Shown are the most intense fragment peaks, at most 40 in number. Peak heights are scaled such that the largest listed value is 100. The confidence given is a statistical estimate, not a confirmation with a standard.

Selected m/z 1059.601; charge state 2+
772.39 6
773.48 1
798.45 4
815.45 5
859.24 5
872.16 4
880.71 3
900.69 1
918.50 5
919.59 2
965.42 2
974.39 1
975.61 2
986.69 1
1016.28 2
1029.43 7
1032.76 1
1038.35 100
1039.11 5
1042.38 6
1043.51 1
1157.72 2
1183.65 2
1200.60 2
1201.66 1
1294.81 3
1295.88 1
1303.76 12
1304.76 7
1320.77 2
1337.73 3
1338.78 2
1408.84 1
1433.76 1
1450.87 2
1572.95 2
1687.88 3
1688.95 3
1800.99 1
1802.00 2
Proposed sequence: STGLPLVLHGGTGIPTADIK[Carbamyl]K [85%]
PTMs: carbamylation on K20
Chemical formula: C94H160N26O29
Calculated monoisotopic mass: 2117.1845 Da
Matched intensity: 28%
Bond coverage: 8 of 20
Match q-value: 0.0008
Observed mass: 2117.187 Da
Order not shown by the fragments: S1-L4, P5-V7, G11-I14, P15-D18, K20-K21
Fragment matches:
772.39 6 ?
773.48 1 ?
798.45 4 y7-17
815.45 5 y7
859.24 5 ?
872.16 4 ?
880.71 3 y17(2+)
900.69 1 ?
918.50 5 b9
919.59 2 b9 13C
965.42 2 ?
974.39 1 ?
975.61 2 b10
986.69 1 ?
1016.28 2 ?
1029.43 7 ?
1032.76 1 ?
1038.35 100 ?
1039.11 5 ?
1042.38 6 ?
1043.51 1 ?
1157.72 2 ?
1183.65 2 y12-17
1200.60 2 y12
1201.66 1 y12 13C
1294.81 3 ?
1295.88 1 ?
1303.76 12 b14
1304.76 7 b14 13C
1320.77 2 ?
1337.73 3 y13
1338.78 2 y13 13C
1408.84 1 ?
1433.76 1 ?
1450.87 2 y14
1572.95 2 ?
1687.88 3 b18
1688.95 3 b18 13C
1800.99 1 b19
1802.00 2 b19 13C

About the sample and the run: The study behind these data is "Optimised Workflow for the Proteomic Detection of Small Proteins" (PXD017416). The sample is from Bacillus subtilis subsp. subtilis str. 168. The sample: strain: 168 trp+; material: cells; extract: Lys-C digest; method: LTQ Orbitrap Elite, CID. Fragmentation used: CID. MS2 resolution: low (0.5 m/z tolerance).